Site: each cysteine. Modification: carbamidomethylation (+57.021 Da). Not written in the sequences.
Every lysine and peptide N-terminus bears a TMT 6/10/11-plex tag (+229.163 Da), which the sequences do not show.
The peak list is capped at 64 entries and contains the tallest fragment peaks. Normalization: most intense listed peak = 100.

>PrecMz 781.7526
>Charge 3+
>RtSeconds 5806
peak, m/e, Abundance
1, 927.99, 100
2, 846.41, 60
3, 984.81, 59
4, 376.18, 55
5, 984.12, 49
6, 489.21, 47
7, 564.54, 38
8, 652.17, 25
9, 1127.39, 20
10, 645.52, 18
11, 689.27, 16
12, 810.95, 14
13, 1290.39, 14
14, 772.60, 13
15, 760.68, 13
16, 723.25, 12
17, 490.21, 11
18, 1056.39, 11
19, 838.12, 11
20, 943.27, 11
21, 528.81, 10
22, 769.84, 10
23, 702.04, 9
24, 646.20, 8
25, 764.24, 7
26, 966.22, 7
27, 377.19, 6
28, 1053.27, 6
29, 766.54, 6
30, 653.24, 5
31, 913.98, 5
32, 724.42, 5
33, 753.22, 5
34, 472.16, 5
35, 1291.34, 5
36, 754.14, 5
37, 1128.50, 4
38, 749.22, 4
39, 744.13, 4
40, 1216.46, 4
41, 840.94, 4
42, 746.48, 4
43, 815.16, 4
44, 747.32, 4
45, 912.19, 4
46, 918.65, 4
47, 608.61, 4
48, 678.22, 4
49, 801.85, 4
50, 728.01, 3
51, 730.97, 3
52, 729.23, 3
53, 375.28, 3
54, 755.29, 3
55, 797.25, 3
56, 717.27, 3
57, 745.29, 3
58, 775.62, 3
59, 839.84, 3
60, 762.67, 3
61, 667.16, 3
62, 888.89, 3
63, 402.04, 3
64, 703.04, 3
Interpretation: DEDILQLAYSQDAYLK
ID confidence: 0.99
Precursor error: -2.2 ppm
Neutral mass: 2342.236 Da
Fragment annotation: 376.18 = y1, 377.19 = y1 isotope, 489.21 = y2, 490.21 = y2 isotope, 528.81 = b7++, 564.54 = b8++, 608.61 = y8++, 645.52 = b9++, 652.17 = y3, 653.24 = y3 isotope, 689.27 = b10++, 702.04 = b4, 703.04 = b4 isotope, 723.25 = y4, 724.42 = y4 isotope, 753.22 = b11++, 797.25 = b5-H2O, 810.95 = b12++, 815.16 = b5, 838.12 = y5, 846.41 = b13++, 927.99 = b14++, 943.27 = b6, 966.22 = y6, 984.81 = b15++, 1053.27 = y7, 1056.39 = b7, 1127.39 = b8, 1128.50 = b8 isotope, 1216.46 = y8, 1290.39 = b9, 1291.34 = b9 isotope

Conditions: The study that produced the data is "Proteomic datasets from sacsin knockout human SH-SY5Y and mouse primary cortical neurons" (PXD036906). The sample was sourced from Mus musculus. Digestion enzyme: trypsin. Acquired with CID fragmentation. MS2 resolution: low (0.5 m/z tolerance).